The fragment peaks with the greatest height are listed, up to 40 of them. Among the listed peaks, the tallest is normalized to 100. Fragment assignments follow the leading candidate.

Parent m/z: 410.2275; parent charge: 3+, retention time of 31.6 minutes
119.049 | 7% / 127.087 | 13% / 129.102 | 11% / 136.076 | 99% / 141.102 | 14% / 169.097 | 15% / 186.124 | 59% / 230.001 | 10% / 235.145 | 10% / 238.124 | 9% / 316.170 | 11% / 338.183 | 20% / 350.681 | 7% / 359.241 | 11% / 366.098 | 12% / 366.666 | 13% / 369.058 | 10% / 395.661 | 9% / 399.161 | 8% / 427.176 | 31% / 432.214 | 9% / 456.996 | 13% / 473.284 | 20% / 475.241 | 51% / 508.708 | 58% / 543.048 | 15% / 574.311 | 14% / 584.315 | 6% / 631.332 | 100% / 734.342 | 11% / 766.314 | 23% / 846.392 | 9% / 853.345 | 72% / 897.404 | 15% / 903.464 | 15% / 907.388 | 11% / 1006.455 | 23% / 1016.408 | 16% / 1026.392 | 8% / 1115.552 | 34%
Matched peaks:
ion	m/z
y3 +ARL	359.241
y4 +N	473.284
y5-NH3	584.315
Candidate: KQLEEQNARL
Chance of being right: 0.60

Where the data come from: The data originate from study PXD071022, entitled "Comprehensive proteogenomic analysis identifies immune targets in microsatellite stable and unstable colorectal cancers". Organism: Homo sapiens. Digestion enzyme: none used. Acquired on Orbitrap Ascend.